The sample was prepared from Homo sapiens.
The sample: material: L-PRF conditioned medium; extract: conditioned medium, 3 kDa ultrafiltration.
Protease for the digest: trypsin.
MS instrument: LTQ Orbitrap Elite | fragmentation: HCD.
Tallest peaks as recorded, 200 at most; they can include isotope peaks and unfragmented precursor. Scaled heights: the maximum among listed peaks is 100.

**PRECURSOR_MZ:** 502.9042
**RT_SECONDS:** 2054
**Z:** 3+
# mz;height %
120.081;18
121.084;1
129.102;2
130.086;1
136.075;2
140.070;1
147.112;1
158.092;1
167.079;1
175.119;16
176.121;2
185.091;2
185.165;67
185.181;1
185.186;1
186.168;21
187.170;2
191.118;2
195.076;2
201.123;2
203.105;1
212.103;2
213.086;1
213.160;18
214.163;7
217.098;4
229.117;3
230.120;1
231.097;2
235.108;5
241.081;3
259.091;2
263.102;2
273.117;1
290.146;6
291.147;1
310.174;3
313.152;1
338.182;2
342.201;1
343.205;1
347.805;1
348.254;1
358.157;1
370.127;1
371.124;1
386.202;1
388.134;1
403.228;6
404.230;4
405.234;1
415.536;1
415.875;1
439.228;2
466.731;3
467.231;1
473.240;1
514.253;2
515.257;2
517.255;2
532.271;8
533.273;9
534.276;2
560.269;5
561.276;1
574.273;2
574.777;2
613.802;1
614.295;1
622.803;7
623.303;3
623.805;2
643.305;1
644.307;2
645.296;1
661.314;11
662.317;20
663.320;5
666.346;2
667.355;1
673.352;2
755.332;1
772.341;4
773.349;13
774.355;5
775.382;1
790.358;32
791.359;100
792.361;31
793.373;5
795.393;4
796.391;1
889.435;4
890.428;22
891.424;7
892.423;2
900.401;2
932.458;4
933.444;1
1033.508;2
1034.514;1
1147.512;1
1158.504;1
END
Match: FDPNTHENLTYR
Chance of being right: 99%
Mods: none
Elemental formula: C66H95N19O22
Calculated monoisotopic mass: 1505.6899 Da
Precursor mass error: +0.6 ppm
Bond coverage: 9 of 11
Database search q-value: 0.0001
Protein match: Plectin (PLEC, Q15149)
Protein's organism: Homo sapiens
Observed mass: 1505.691 Da
Specificity: one end was not made by the enzyme
Residues the ladder does not order: F1-D2, N8-L9
Annotated peaks:
immonium F 120.081
y1 175.119
y10^2 622.803
a2 235.108
y6 795.393
y7 932.458
y10^2+i 623.303
y7^2 466.731
y8^2 517.255
y9^2 574.273
y8 1033.508
y1+i 176.121
y3 439.228
y9^2+i 574.777
b2 263.102
y2 338.182
y10^2+2i 623.805
y5 666.346
immonium Y 136.075
y10^3+i 415.875
y10^3 415.536
y6+i 796.391
y10-17^2 614.295
y8+i 1034.514
y10-18^2 613.802
y7^2+i 467.231
y5+i 667.355
immonium F+i 121.084
y1-17 158.092